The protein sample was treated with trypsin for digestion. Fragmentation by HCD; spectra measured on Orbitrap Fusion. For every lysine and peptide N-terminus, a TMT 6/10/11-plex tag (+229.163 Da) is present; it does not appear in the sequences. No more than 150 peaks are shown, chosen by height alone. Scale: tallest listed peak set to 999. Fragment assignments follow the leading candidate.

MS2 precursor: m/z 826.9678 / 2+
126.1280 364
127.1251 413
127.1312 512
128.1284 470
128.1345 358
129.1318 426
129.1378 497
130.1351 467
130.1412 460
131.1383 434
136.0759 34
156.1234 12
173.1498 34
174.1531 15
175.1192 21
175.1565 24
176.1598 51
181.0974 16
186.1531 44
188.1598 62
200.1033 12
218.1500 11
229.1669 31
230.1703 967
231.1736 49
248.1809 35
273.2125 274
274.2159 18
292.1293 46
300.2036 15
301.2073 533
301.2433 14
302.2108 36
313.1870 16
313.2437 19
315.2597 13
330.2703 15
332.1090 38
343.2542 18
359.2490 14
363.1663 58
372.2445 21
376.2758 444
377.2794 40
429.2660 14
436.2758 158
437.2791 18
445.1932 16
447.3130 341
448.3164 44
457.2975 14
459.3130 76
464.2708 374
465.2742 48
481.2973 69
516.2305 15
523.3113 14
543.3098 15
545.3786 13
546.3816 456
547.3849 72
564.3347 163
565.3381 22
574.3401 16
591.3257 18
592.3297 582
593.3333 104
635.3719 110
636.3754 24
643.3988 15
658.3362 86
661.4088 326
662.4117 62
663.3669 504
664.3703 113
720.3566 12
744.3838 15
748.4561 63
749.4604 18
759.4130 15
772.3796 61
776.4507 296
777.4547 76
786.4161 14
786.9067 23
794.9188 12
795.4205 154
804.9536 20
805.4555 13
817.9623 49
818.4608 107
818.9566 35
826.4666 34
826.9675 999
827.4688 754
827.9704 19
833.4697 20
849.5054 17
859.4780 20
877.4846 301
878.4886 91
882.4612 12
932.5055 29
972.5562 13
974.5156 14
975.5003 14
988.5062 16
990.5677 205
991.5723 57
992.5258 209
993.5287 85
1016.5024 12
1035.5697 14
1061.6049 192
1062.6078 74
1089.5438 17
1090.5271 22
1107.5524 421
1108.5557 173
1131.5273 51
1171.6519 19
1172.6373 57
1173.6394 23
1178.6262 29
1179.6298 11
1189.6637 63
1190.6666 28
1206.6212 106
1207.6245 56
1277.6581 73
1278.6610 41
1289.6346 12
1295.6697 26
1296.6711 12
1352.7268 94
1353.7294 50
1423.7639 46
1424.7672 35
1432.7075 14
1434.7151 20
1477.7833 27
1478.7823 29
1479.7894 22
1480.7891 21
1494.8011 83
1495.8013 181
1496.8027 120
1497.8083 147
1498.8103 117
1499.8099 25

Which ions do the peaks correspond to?
376.2758  y1 +K
447.3130  y2 +A
546.3816  y3 +V
661.4088  y4 +D
990.5677  y7 +LTD
1061.6049  y8 +A
1189.6637  y9 +Q
1352.7268  y10 +Y
301.2073  b1 +A
464.2708  b2 +Y
592.3297  b3 +Q
663.3669  b4 +A
776.4507  b5 +L
992.5258  b7 +TD
1107.5524  b8 +D
1206.6212  b9 +V
1277.6581  b10 +A
359.2490  y1-NH3
643.3988  y4-H2O
972.5562  y7-H2O
1171.6519  y9-H2O
1172.6373  y9-NH3
974.5156  b7-H2O
975.5003  b7-NH3
1089.5438  b8-H2O
1090.5271  b8-NH3
273.2125  a1
436.2758  a2
564.3347  a3
635.3719  a4
748.4561  a5
1178.6262  a9
817.9623  p-H2O²⁺
818.4608  p-NH3²⁺
826.9675  p²⁺
200.1033  int. QA
292.1293  int. YQ
313.1870  int. QAL
332.1090  int. TDD
363.1663  int. YQA
445.1932  int. LTDD
136.0759  immonium Y
230.1703  cleaved tag
126.1280  tag reporter
127.1251  tag reporter
127.1312  tag reporter
128.1284  tag reporter
128.1345  tag reporter
129.1318  tag reporter
129.1378  tag reporter
130.1351  tag reporter
130.1412  tag reporter
131.1383  tag reporter
231.1736  cleaved tag iso1
274.2159  a1 iso1
302.2108  b1 iso1
377.2794  y1 iso1
437.2791  a2 iso1
448.3164  y2 iso1
465.2742  b2 iso1
547.3849  y3 iso1
565.3381  a3 iso1
593.3333  b3 iso1
636.3754  a4 iso1
662.4117  y4 iso1
664.3703  b4 iso1
749.4604  a5 iso1
777.4547  b5 iso1
818.9566  p-NH3²⁺ iso1
827.4688  p²⁺ iso1
827.9704  p²⁺ iso2
991.5723  y7 iso1
993.5287  b7 iso1
1062.6078  y8 iso1
1108.5557  b8 iso1
1173.6394  y9-NH3 iso1
1179.6298  a9 iso1
1190.6666  y9 iso1
1207.6245  b9 iso1
1278.6610  b10 iso1
1353.7294  y10 iso1

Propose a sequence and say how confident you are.
- AYQALTDDVAK (99%)

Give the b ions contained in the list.
b1, b2, b3, b4, b5, b7, b8, b9 and b10.